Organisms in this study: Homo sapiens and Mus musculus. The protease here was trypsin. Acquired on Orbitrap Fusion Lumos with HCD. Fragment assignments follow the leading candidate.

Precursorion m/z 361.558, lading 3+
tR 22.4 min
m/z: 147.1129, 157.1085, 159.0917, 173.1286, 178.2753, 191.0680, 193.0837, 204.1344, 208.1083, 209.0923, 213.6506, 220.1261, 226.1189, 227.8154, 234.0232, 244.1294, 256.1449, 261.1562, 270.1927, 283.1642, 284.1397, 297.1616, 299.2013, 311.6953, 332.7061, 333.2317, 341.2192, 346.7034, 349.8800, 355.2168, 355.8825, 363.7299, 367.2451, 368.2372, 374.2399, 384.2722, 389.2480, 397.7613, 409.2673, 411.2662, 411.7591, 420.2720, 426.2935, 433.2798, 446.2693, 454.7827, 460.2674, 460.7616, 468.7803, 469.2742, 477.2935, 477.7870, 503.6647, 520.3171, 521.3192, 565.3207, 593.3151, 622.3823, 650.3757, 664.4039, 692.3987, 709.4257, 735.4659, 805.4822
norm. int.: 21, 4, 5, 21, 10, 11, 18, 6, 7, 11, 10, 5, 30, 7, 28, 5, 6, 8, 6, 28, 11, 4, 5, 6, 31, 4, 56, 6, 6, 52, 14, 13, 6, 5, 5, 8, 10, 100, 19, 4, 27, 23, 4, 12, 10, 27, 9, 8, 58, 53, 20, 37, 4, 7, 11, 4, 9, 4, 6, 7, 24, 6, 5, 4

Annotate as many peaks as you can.
147.1129  y1
261.1562  y2
374.2399  y3
270.1927  b2
426.2935  b3
213.6506  b3(2+)
709.4257  b5
355.2168  b5(2+)
411.7591  b6(2+)
468.7803  b7(2+)
244.1294  y2-NH3
409.2673  b3-NH3
692.3987  b5-NH3
346.7034  b5-NH3(2+)
805.4822  b6-NH3
460.2674  b7-NH3(2+)
355.8825  precursor-NH3(3+)
367.2451  int IRP
159.0917  immonium W

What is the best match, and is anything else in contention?
RIRPWINK
Confidence in the match: very high, 99%
Also possible: none